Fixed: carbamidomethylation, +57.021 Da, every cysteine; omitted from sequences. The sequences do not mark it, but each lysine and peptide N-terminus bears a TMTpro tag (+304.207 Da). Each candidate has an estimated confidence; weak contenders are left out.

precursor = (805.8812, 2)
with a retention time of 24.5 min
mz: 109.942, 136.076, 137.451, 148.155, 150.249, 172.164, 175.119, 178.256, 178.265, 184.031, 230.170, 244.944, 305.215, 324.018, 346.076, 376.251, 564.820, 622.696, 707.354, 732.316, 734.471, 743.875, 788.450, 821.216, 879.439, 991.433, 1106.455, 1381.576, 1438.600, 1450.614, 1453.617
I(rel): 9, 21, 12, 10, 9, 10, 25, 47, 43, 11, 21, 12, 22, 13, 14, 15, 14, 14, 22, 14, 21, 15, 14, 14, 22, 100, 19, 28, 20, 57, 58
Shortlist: {"AEDSATYYCAR": "very strong, 99%"}
Mods: only the fixed ones | Error: +6.9 ppm | Explained intensity: 36% | Backbone bonds with an ion: 6 of 10 | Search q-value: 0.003 | Residues whose order the peaks leave open: A5-T6, Y7-A10
Assignments:
ion	m/z
imm Y	136.076
y1	175.119
tag ion	305.215
b1	376.251
b4	707.354
y5	732.316
b6	879.439
y8	991.433
y9	1106.455

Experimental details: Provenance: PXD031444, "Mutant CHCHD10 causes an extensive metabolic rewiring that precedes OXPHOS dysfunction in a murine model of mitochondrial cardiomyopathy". Species: Mus musculus. Sample details: material: heart. Proteins were subjected to digestion with trypsin. These are HCD spectra acquired on Orbitrap Fusion Lumos.